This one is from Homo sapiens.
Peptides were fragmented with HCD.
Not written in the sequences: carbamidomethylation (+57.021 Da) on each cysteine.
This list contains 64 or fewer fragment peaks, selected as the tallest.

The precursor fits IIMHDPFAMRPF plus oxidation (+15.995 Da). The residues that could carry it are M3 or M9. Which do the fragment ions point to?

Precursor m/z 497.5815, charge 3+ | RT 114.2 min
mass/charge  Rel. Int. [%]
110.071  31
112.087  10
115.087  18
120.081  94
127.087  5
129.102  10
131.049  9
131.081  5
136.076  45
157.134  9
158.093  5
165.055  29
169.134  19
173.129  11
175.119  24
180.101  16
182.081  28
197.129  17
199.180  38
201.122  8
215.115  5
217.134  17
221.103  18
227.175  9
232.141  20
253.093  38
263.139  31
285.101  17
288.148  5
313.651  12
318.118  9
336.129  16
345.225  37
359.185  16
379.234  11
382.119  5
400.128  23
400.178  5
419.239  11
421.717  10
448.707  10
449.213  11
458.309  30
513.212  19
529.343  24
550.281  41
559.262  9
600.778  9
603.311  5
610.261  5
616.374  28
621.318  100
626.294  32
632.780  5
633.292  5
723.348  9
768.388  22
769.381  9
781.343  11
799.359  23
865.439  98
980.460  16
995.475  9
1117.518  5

y4 at 550.281, y5 at 621.318 and y7 at 865.439 will fit M3 but will not fit M9. The modification is located at M3, i.e. IIM(+15.99)HDPFAMRPF.

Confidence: firm
Annotation: 110.07 = Imm-H, 112.09 = Imm-R-NH3, 120.08 = Imm-F, 199.18 = a2, 227.18 = b2, 253.09 = int(HD), 263.14 = y2, 285.10 = int(M(+15.99)H), 288.15 = int(MR), 313.65 = b5++, 359.19 = int(AMR), 400.13 = int(M(+15.99)HD), 419.24 = y3, 513.21 = int(IM(+15.99)HD), 550.28 = y4, 559.26 = y9++, 621.32 = y5, 626.29 = b5, 632.78 = y10++, 723.35 = b6, 768.39 = y6, 865.44 = y7, 980.46 = y8, 1117.52 = y9